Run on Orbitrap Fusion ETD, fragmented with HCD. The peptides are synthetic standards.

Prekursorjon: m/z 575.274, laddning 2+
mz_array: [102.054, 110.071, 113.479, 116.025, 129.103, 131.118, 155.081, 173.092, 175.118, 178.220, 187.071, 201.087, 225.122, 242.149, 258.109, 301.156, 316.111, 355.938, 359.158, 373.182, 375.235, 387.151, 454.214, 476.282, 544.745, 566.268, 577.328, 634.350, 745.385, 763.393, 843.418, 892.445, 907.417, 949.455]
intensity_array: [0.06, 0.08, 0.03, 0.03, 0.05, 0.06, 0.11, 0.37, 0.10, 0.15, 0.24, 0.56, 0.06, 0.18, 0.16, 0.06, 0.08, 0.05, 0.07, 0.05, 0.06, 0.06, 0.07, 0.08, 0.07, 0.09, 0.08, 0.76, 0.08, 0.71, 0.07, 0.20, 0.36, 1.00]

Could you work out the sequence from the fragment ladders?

The uncharged mass of the precursor at m/z 575.274 (2+) is 1148.533 Da.

y ladder (C-terminus first), start = water + proton (19.018):
y1 175.118: +156.100 = R
y3 375.235: +200.117 = a mass that would fit L/I + S, or T + V
y4 476.282: +101.047 = T
y5 577.328: +101.046 = T
y6 634.350: +57.022 = G
y7 763.393: +129.043 = E
y8 892.445: +129.052 = E
y9 949.455: +57.010 = G
From the last y ion up to MH+: 200.09 = a mass that would fit A + E

From a start of one proton (1.007), the b ions read from the N-terminal end:
b2 201.087: +200.080 = a mass that would fit A + E
b3 258.109: +57.022 = G
b4 387.151: +129.042 = E

Together the steps give [200.080 Da]GEEGTT[200.117 Da]R, with each open stretch written as its mass.

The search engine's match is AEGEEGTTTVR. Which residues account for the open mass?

Gap 200.080 -> AE (200.080)
Gap 200.117 -> TV (200.116)
Peptide mass: 1148.531 Da (calculated).

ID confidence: high
Ions assigned:
y1: 175.118
y3: 375.235
y4: 476.282
y5: 577.328
y6: 634.350
y7: 763.393
y8: 892.445
y9: 949.455
b2: 201.087
b3: 258.109
b4: 387.151
y7-H2O: 745.385
a2: 173.092
a4: 359.158
prec-H2O++: 566.268
EG internal: 187.071
EGE internal: 316.111
immonium E: 102.054